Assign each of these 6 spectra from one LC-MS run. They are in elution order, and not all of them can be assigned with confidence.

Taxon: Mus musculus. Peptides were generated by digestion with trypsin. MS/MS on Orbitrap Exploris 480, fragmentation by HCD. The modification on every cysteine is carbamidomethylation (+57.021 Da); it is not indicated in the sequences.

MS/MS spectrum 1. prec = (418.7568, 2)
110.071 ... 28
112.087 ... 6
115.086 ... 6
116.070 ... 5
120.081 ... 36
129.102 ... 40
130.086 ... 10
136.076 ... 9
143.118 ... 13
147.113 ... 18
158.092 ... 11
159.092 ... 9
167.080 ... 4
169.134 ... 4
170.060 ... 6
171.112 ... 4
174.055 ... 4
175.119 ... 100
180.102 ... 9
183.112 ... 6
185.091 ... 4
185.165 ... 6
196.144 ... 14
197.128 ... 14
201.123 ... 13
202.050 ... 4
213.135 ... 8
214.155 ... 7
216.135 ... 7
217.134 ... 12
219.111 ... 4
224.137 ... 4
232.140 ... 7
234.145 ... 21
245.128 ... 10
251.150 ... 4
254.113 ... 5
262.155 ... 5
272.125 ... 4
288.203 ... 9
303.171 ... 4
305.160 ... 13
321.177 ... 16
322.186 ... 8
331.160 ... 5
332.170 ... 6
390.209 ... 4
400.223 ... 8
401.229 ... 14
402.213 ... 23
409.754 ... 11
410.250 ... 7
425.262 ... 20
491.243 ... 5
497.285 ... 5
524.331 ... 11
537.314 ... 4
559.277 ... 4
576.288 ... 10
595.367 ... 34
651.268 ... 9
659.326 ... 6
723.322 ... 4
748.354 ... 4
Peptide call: QLAVHLR
Conf.: 0.99
Modifications: none | Chemical formula: C37H65N13O9 | Calculated mass: 835.5028 Da | Protein: Nucleolar complex protein 2 homolog (Noc2l, Q9WV70) | Residues the ladder does not order: Q1-L2
What each peak is:
110.071 ... 28 immonium H
112.087 ... 6 immonium R-NH3
115.086 ... 6 n/a
116.070 ... 5 n/a
120.081 ... 36 n/a
129.102 ... 40 n/a
130.086 ... 10 n/a
136.076 ... 9 n/a
143.118 ... 13 n/a
147.113 ... 18 n/a
158.092 ... 11 y1-NH3
159.092 ... 9 n/a
167.080 ... 4 n/a
169.134 ... 4 n/a
170.060 ... 6 n/a
171.112 ... 4 n/a
174.055 ... 4 n/a
175.119 ... 100 y1
180.102 ... 9 n/a
183.112 ... 6 n/a
185.091 ... 4 n/a
185.165 ... 6 n/a
196.144 ... 14 n/a
197.128 ... 14 n/a
201.123 ... 13 n/a
202.050 ... 4 n/a
213.135 ... 8 n/a
214.155 ... 7 a2
216.135 ... 7 n/a
217.134 ... 12 n/a
219.111 ... 4 n/a
224.137 ... 4 b2-H2O
232.140 ... 7 n/a
234.145 ... 21 n/a
245.128 ... 10 n/a
251.150 ... 4 n/a
254.113 ... 5 n/a
262.155 ... 5 n/a
272.125 ... 4 n/a
288.203 ... 9 y2
303.171 ... 4 n/a
305.160 ... 13 n/a
321.177 ... 16 n/a
322.186 ... 8 n/a
331.160 ... 5 n/a
332.170 ... 6 n/a
390.209 ... 4 n/a
400.223 ... 8 n/a
401.229 ... 14 n/a
402.213 ... 23 n/a
409.754 ... 11 p-H2O^2+
410.250 ... 7 p-NH3^2+
425.262 ... 20 y3
491.243 ... 5 n/a
497.285 ... 5 n/a
524.331 ... 11 y4
537.314 ... 4 n/a
559.277 ... 4 n/a
576.288 ... 10 n/a
595.367 ... 34 y5
651.268 ... 9 n/a
659.326 ... 6 n/a
723.322 ... 4 n/a
748.354 ... 4 n/a

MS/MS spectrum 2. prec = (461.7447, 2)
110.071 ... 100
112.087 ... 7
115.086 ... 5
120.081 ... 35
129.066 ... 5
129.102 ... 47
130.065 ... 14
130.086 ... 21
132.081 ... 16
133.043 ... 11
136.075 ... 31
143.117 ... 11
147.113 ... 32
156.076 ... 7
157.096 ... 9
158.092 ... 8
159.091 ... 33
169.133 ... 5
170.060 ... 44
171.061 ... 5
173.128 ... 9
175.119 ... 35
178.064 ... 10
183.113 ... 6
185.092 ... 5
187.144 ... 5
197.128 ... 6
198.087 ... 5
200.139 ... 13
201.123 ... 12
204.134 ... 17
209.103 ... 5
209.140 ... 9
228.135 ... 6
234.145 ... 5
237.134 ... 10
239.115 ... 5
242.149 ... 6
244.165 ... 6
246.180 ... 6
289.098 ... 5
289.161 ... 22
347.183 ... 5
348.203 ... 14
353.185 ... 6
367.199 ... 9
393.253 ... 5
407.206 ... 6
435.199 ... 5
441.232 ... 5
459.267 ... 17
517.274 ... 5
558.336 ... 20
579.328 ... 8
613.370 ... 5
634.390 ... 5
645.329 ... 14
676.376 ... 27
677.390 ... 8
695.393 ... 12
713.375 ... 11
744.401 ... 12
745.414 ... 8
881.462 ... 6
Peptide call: CQLQFVK
Conf.: 0.70
What each peak is:
110.071 ... 100 n/a
112.087 ... 7 n/a
115.086 ... 5 n/a
120.081 ... 35 immonium F
129.066 ... 5 n/a
129.102 ... 47 y1-H2O
130.065 ... 14 n/a
130.086 ... 21 y1-NH3
132.081 ... 16 n/a
133.043 ... 11 a1
136.075 ... 31 n/a
143.117 ... 11 n/a
147.113 ... 32 y1
156.076 ... 7 n/a
157.096 ... 9 n/a
158.092 ... 8 n/a
159.091 ... 33 n/a
169.133 ... 5 n/a
170.060 ... 44 n/a
171.061 ... 5 n/a
173.128 ... 9 n/a
175.119 ... 35 n/a
178.064 ... 10 n/a
183.113 ... 6 n/a
185.092 ... 5 n/a
187.144 ... 5 n/a
197.128 ... 6 n/a
198.087 ... 5 n/a
200.139 ... 13 n/a
201.123 ... 12 n/a
204.134 ... 17 n/a
209.103 ... 5 n/a
209.140 ... 9 n/a
228.135 ... 6 n/a
234.145 ... 5 n/a
237.134 ... 10 n/a
239.115 ... 5 n/a
242.149 ... 6 n/a
244.165 ... 6 n/a
246.180 ... 6 y2
289.098 ... 5 b2
289.161 ... 22 n/a
347.183 ... 5 n/a
348.203 ... 14 n/a
353.185 ... 6 n/a
367.199 ... 9 n/a
393.253 ... 5 y3
407.206 ... 6 n/a
435.199 ... 5 n/a
441.232 ... 5 n/a
459.267 ... 17 n/a
517.274 ... 5 n/a
558.336 ... 20 n/a
579.328 ... 8 n/a
613.370 ... 5 n/a
634.390 ... 5 y5
645.329 ... 14 n/a
676.376 ... 27 n/a
677.390 ... 8 n/a
695.393 ... 12 n/a
713.375 ... 11 n/a
744.401 ... 12 n/a
745.414 ... 8 y6-NH3
881.462 ... 6 n/a

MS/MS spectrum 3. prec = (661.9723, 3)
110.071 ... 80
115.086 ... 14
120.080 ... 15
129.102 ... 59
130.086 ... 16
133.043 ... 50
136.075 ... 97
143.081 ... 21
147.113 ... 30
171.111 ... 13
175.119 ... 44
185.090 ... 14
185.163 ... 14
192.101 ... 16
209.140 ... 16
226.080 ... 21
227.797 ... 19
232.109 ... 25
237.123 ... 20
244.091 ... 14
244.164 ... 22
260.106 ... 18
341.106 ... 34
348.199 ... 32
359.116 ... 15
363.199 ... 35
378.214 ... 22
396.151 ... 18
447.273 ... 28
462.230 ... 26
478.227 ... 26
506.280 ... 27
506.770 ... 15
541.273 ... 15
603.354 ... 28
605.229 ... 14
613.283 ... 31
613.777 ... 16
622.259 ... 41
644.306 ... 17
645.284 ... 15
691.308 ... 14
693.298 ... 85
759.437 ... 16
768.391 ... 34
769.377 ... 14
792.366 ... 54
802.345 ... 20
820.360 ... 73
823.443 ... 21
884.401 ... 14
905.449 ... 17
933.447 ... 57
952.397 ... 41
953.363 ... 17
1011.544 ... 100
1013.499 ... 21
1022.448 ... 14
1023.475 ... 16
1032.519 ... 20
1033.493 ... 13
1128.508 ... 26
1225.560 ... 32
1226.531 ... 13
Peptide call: LYGHGYEIVCVACNNSK
Conf.: 0.99
Modifications: only the fixed ones | Chemical formula: C85H130N24O27S2 | Calculated mass: 1982.8979 Da | Protein: Elongator complex protein 2 (Elp2, Q91WG4) | Residues the ladder does not order: L1-E7, N14-S16
What each peak is:
110.071 ... 80 immonium H
115.086 ... 14 n/a
120.080 ... 15 n/a
129.102 ... 59 y1-H2O
130.086 ... 16 y1-NH3
133.043 ... 50 immonium C(cam)
136.075 ... 97 immonium Y
143.081 ... 21 n/a
147.113 ... 30 y1
171.111 ... 13 n/a
175.119 ... 44 n/a
185.090 ... 14 n/a
185.163 ... 14 n/a
192.101 ... 16 n/a
209.140 ... 16 n/a
226.080 ... 21 n/a
227.797 ... 19 n/a
232.109 ... 25 n/a
237.123 ... 20 n/a
244.091 ... 14 n/a
244.164 ... 22 n/a
260.106 ... 18 n/a
341.106 ... 34 n/a
348.199 ... 32 n/a
359.116 ... 15 n/a
363.199 ... 35 n/a
378.214 ... 22 n/a
396.151 ... 18 n/a
447.273 ... 28 n/a
462.230 ... 26 y4
478.227 ... 26 n/a
506.280 ... 27 n/a
506.770 ... 15 n/a
541.273 ... 15 n/a
603.354 ... 28 n/a
605.229 ... 14 y5-NH3
613.283 ... 31 n/a
613.777 ... 16 n/a
622.259 ... 41 y5
644.306 ... 17 n/a
645.284 ... 15 n/a
691.308 ... 14 n/a
693.298 ... 85 y6
759.437 ... 16 n/a
768.391 ... 34 n/a
769.377 ... 14 n/a
792.366 ... 54 y7
802.345 ... 20 b7-H2O
820.360 ... 73 b7
823.443 ... 21 n/a
884.401 ... 14 n/a
905.449 ... 17 a8
933.447 ... 57 b8
952.397 ... 41 y8
953.363 ... 17 n/a
1011.544 ... 100 n/a
1013.499 ... 21 n/a
1022.448 ... 14 n/a
1023.475 ... 16 n/a
1032.519 ... 20 b9
1033.493 ... 13 n/a
1128.508 ... 26 n/a
1225.560 ... 32 n/a
1226.531 ... 13 n/a

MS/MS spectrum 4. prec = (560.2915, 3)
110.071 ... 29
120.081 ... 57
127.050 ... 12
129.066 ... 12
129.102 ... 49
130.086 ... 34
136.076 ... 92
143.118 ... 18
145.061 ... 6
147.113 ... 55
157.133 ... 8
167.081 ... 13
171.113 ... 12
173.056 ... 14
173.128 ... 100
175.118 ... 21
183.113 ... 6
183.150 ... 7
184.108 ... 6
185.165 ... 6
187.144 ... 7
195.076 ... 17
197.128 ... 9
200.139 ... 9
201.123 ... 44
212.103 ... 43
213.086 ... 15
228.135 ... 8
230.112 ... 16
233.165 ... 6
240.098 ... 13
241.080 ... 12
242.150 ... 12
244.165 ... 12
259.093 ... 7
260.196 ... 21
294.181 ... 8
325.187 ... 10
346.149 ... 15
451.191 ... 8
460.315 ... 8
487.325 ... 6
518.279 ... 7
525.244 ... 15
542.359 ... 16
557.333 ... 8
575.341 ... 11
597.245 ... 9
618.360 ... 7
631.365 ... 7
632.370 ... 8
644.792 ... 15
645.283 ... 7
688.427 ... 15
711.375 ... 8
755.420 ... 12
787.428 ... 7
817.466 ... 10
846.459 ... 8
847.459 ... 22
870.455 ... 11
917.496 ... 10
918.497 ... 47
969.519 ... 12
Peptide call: QEPNLQVDHMNLLK
Conf.: 0.99
Modifications: none | Chemical formula: C72H119N21O23S | Calculated mass: 1677.8508 Da | Protein: Nucleobindin-1 (Nucb1, Q02819) | Residues the ladder does not order: Q1-E2, P3-Q6
What each peak is:
110.071 ... 29 immonium H
120.081 ... 57 n/a
127.050 ... 12 n/a
129.066 ... 12 n/a
129.102 ... 49 y1-H2O
130.086 ... 34 y1-NH3
136.076 ... 92 n/a
143.118 ... 18 n/a
145.061 ... 6 n/a
147.113 ... 55 y1
157.133 ... 8 n/a
167.081 ... 13 n/a
171.113 ... 12 n/a
173.056 ... 14 n/a
173.128 ... 100 n/a
175.118 ... 21 n/a
183.113 ... 6 n/a
183.150 ... 7 n/a
184.108 ... 6 n/a
185.165 ... 6 n/a
187.144 ... 7 y3^2+
195.076 ... 17 n/a
197.128 ... 9 n/a
200.139 ... 9 n/a
201.123 ... 44 n/a
212.103 ... 43 n/a
213.086 ... 15 n/a
228.135 ... 8 n/a
230.112 ... 16 a2
233.165 ... 6 n/a
240.098 ... 13 b2-H2O
241.080 ... 12 b2-NH3
242.150 ... 12 n/a
244.165 ... 12 y4^2+
259.093 ... 7 n/a
260.196 ... 21 y2
294.181 ... 8 n/a
325.187 ... 10 PNL internal
346.149 ... 15 n/a
451.191 ... 8 b4-H2O
460.315 ... 8 n/a
487.325 ... 6 y4
518.279 ... 7 n/a
525.244 ... 15 n/a
542.359 ... 16 n/a
557.333 ... 8 n/a
575.341 ... 11 n/a
597.245 ... 9 n/a
618.360 ... 7 y5
631.365 ... 7 n/a
632.370 ... 8 n/a
644.792 ... 15 b11-H2O^2+
645.283 ... 7 b11-NH3^2+
688.427 ... 15 n/a
711.375 ... 8 y12^2+
755.420 ... 12 y6
787.428 ... 7 n/a
817.466 ... 10 n/a
846.459 ... 8 n/a
847.459 ... 22 n/a
870.455 ... 11 y7
917.496 ... 10 n/a
918.497 ... 47 n/a
969.519 ... 12 y8
Another precursor seems to contribute: GDEELDSLIK, charge 2, m/z 559.78; its peaks: 173.056: b2, 460.315: y4, 575.341: y5, 688.427: y6, 817.466: y7

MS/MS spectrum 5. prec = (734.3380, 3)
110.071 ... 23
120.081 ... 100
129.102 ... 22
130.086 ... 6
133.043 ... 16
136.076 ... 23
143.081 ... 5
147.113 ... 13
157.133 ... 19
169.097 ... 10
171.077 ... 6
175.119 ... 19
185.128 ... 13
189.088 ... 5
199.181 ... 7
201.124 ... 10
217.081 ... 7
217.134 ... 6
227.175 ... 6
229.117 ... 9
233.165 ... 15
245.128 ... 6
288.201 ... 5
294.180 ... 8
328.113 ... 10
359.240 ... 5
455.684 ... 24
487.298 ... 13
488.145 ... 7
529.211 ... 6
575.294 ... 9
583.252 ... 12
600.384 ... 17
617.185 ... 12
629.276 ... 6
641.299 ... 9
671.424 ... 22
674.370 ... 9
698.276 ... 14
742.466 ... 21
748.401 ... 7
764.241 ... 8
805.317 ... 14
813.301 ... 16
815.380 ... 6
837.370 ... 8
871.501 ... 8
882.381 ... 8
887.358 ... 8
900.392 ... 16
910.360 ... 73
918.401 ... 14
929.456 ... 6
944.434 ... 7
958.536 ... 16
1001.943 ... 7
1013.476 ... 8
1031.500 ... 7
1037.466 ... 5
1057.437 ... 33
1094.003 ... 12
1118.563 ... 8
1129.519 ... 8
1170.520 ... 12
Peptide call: TSGTVEDDLIIFPDDCEFK
Conf.: 0.99
Modifications: only the fixed ones | Chemical formula: C96H145N21O36S | Calculated mass: 2199.9882 Da | Residues the ladder does not order: T1-S2, G3-D8, C16-E17
What each peak is:
110.071 ... 23 n/a
120.081 ... 100 immonium F
129.102 ... 22 y1-H2O
130.086 ... 6 y1-NH3
133.043 ... 16 immonium C(cam)
136.076 ... 23 n/a
143.081 ... 5 n/a
147.113 ... 13 y1
157.133 ... 19 n/a
169.097 ... 10 n/a
171.077 ... 6 b2-H2O
175.119 ... 19 n/a
185.128 ... 13 n/a
189.088 ... 5 b2
199.181 ... 7 LI-CO internal
201.124 ... 10 TV internal
217.081 ... 7 n/a
217.134 ... 6 FP-CO internal
227.175 ... 6 LI internal
229.117 ... 9 VE internal
233.165 ... 15 n/a
245.128 ... 6 FP internal
288.201 ... 5 n/a
294.180 ... 8 y2
328.113 ... 10 PDD internal
359.240 ... 5 n/a
455.684 ... 24 y7^2+
487.298 ... 13 n/a
488.145 ... 7 PDDC internal
529.211 ... 6 y8^2+
575.294 ... 9 n/a
583.252 ... 12 y4
600.384 ... 17 n/a
617.185 ... 12 PDDCE internal
629.276 ... 6 n/a
641.299 ... 9 n/a
671.424 ... 22 n/a
674.370 ... 9 n/a
698.276 ... 14 y5
742.466 ... 21 n/a
748.401 ... 7 n/a
764.241 ... 8 n/a
805.317 ... 14 b8
813.301 ... 16 y6
815.380 ... 6 n/a
837.370 ... 8 n/a
871.501 ... 8 n/a
882.381 ... 8 n/a
887.358 ... 8 n/a
900.392 ... 16 b9-H2O
910.360 ... 73 y7
918.401 ... 14 b9
929.456 ... 6 n/a
944.434 ... 7 n/a
958.536 ... 16 n/a
1001.943 ... 7 n/a
1013.476 ... 8 b10-H2O
1031.500 ... 7 b10
1037.466 ... 5 n/a
1057.437 ... 33 y8
1094.003 ... 12 n/a
1118.563 ... 8 n/a
1129.519 ... 8 n/a
1170.520 ... 12 y9

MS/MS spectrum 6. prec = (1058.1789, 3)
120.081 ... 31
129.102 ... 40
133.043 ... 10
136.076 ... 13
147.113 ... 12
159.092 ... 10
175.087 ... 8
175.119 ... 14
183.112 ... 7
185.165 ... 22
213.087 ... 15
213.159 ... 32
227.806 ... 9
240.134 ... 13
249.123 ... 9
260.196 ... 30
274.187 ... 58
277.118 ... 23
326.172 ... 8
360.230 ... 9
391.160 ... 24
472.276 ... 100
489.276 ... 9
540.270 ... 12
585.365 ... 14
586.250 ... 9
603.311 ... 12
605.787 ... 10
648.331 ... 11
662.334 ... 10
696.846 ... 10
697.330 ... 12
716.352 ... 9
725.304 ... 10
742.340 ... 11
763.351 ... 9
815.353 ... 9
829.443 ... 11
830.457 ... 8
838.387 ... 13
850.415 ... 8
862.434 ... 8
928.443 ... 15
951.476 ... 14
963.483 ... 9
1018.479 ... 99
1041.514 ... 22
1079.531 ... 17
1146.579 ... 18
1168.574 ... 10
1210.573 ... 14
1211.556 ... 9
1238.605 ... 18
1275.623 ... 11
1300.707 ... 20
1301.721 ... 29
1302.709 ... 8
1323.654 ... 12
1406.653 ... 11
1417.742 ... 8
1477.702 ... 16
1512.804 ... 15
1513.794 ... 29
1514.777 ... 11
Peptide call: DVMQNHLLQMLCLVAMEKPATTGSDDVR
Conf.: 0.99
Modifications: only the fixed ones | Chemical formula: C132H222N38O44S4 | Calculated mass: 3171.5185 Da | Protein: Glucose-6-phosphate 1-dehydrogenase X (G6pdx, Q00612) | Residues the ladder does not order: D1-H6, L13-V14, P19-D26
What each peak is:
120.081 ... 31 n/a
129.102 ... 40 n/a
133.043 ... 10 immonium C(cam)
136.076 ... 13 n/a
147.113 ... 12 n/a
159.092 ... 10 n/a
175.087 ... 8 n/a
175.119 ... 14 y1
183.112 ... 7 n/a
185.165 ... 22 n/a
213.087 ... 15 n/a
213.159 ... 32 n/a
227.806 ... 9 n/a
240.134 ... 13 n/a
249.123 ... 9 n/a
260.196 ... 30 n/a
274.187 ... 58 y2
277.118 ... 23 n/a
326.172 ... 8 n/a
360.230 ... 9 n/a
391.160 ... 24 n/a
472.276 ... 100 n/a
489.276 ... 9 n/a
540.270 ... 12 b9^2+
585.365 ... 14 n/a
586.250 ... 9 n/a
603.311 ... 12 n/a
605.787 ... 10 b10^2+
648.331 ... 11 n/a
662.334 ... 10 b11^2+
696.846 ... 10 n/a
697.330 ... 12 n/a
716.352 ... 9 n/a
725.304 ... 10 b6
742.340 ... 11 b12^2+
763.351 ... 9 n/a
815.353 ... 9 n/a
829.443 ... 11 n/a
830.457 ... 8 n/a
838.387 ... 13 b7
850.415 ... 8 n/a
862.434 ... 8 n/a
928.443 ... 15 n/a
951.476 ... 14 b8
963.483 ... 9 n/a
1018.479 ... 99 y10
1041.514 ... 22 n/a
1079.531 ... 17 b9
1146.579 ... 18 y11
1168.574 ... 10 n/a
1210.573 ... 14 b10
1211.556 ... 9 n/a
1238.605 ... 18 n/a
1275.623 ... 11 y12
1300.707 ... 20 n/a
1301.721 ... 29 n/a
1302.709 ... 8 n/a
1323.654 ... 12 b11
1406.653 ... 11 y13
1417.742 ... 8 n/a
1477.702 ... 16 y14
1512.804 ... 15 n/a
1513.794 ... 29 n/a
1514.777 ... 11 n/a
Another precursor seems to contribute: IVFENPDPSDGFVLIPDLK, charge 2, m/z 1058.06; its peaks: 147.113: y1, 213.159: b2, 260.196: y2, 360.230: b3, 472.276: y4, 585.365: y5, 603.311: b5, 1300.707: y12, 1512.804: y14